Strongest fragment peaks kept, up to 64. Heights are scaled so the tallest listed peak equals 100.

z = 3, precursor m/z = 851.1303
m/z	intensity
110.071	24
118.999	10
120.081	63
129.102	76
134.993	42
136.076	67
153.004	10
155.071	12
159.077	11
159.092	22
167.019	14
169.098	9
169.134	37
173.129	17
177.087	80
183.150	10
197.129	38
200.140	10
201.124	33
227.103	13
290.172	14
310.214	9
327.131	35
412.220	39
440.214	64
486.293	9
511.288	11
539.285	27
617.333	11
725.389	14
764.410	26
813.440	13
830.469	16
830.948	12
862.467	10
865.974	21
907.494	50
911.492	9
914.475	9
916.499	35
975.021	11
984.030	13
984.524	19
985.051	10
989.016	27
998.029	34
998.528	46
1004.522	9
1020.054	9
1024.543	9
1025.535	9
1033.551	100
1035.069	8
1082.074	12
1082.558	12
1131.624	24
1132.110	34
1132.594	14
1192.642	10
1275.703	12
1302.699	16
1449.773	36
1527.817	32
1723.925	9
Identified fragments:
ion	m/z
y2 +SA	177.087
y3 +I	290.172
y5 +PV	486.293
b3 +[-17.0265]-QTN	327.131
b4 +L	440.214
b5 +V	539.285
b11	1302.699
b12 +F	1449.773
b12++	725.389
b15++ +PLA	865.974
b16++ +T	916.499
b17++ +Y	998.029
b18++ +A	1033.551
b19++ +P	1082.074
y2-H2O	159.077
b16-H2O++	907.494
b17-H2O++	989.016
b18-H2O++	1024.543
a4	412.220
a5	511.288
int(AP)	169.098
int(VP-CO)	169.134
int(IS-CO)	173.129
int(VP)	197.129
int(IS)	201.124
int(LVP)	310.214
int(PLATYA)	617.333
immonium H	110.071
immonium F	120.081
immonium Y	136.076
b17++ iso1	998.528
Possible sequences:
- [-17.0265]-QTNLVPYPRIHFPLATYAPVISA, 0.99
Calculated monoisotopic mass: 2550.3635 Da
Error: +2.2 ppm
Bonds covered: 12 of 22
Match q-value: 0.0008

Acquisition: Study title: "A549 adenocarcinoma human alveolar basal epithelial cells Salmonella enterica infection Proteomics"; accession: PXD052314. Species in the dataset: Escherichia coli and Homo sapiens. The sample: strain: A549; material: cells. Enzyme: none (no digestion step). MS2 spectra: HCD, acquired on Orbitrap Exploris 480.